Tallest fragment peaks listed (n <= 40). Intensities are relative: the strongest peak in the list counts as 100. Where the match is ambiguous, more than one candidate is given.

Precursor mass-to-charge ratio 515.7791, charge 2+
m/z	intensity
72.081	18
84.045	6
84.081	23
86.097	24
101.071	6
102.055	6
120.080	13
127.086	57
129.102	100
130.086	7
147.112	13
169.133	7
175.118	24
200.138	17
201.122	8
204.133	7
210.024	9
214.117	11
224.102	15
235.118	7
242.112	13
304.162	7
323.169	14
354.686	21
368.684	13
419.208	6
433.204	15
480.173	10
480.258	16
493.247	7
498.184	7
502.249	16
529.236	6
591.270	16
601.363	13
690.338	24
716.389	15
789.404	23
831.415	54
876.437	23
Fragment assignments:
y(1)+ 175.118
y(2)+ 304.162
y(5)+ 601.363
y(6)+ 716.389
y(7)+ 831.415
y(8)++ 480.258
b(2)+ 200.138
b(5)-H2O++ 242.112
imm. E-H2O 84.045
imm. K-NH3 84.081
imm. L/I 86.097
imm. E 102.055
Putative IDs: {"AKDDALIER": "99%"}
Mods: none; Elemental formula: C43H75N13O16; Monoisotopic mass: 1029.5455 Da; Error: -1.8 ppm; Share of listed intensity explained: 31%; Bonds covered: 6 of 8; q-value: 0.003; Precursor neutral mass: 1029.544 Da; Termini: one end was not made by the enzyme; Residues whose order the peaks leave open: A5-I7

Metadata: Sample details: organism: Synechococcus; treatment: cyanophage infection. Enzymatic digestion was performed using trypsin. Spectra were acquired by HCD fragmentation; the instrument was Q Exactive.